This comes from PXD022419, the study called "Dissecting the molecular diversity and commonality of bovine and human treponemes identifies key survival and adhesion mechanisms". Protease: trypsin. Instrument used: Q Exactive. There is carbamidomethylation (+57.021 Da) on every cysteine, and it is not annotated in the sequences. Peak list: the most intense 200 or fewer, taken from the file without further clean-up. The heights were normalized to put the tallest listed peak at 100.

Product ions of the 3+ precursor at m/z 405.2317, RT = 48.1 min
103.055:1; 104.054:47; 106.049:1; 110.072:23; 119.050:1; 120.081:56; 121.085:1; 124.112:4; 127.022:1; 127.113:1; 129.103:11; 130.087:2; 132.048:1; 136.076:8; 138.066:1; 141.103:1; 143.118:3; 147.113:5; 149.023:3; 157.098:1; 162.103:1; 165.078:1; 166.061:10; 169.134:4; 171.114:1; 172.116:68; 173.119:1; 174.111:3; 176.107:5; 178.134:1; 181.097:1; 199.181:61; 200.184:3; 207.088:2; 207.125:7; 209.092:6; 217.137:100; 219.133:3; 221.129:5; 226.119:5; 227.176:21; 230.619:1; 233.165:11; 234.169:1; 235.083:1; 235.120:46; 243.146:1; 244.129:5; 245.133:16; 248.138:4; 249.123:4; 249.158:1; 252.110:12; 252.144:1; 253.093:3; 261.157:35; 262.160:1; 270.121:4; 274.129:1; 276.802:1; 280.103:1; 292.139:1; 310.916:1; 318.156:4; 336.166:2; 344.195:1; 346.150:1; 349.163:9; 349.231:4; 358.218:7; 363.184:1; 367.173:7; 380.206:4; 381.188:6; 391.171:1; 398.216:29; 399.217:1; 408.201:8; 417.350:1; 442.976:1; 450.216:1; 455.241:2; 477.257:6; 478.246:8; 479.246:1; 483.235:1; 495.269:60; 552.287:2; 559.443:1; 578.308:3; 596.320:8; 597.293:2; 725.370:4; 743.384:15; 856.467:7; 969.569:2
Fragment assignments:
| m/z | ion |
|---|---|
| 104.054 | immonium M |
| 110.072 | immonium H |
| 120.081 | immonium F |
| 121.085 | immonium F M+1 |
| 129.103 | y1-18 |
| 130.087 | y1-17 |
| 147.113 | y1 |
| 199.181 | internal IL-28 |
| 200.184 | internal IL-28 M+1 |
| 207.125 | internal PH-28 |
| 217.137 | a2 |
| 221.129 | internal FT-28 |
| 227.176 | internal IL |
| 235.120 | internal PH |
| 243.146 | y2-18 |
| 244.129 | y2-17 |
| 245.133 | b2 |
| 248.138 | y4^2 |
| 249.123 | internal FT |
| 252.110 | internal HN |
| 261.157 | y2 |
| 262.160 | y2 M+1 |
| 318.156 | internal TPH-18 |
| 336.166 | internal TPH |
| 349.163 | internal PHN |
| 358.218 | b3 |
| 380.206 | y3-18 |
| 381.188 | y3-17 |
| 398.216 | y3 |
| 399.217 | y3 M+1 |
| 477.257 | y4-18 |
| 478.246 | y4-17 |
| 479.246 | y4-17 M+1 |
| 483.235 | internal FTPH |
| 495.269 | y4 |
| 578.308 | y5-18 |
| 596.320 | y5 |
| 725.370 | y6-18 |
| 743.384 | y6 |
| 856.467 | y7 |
Assignment: MILLFTPHNK (confidence 0.99)
Modified residues: none; Chemical formula: C57H92N14O13S; Precursor error: +3.6 ppm; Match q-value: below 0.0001; Source protein: P-II family nitrogen regulator (TPHV1_70038, A0A0B7H1R9); Protein positions: 7-16; Measured neutral mass: 1212.673 Da; Residues the ladder does not order: M1-I2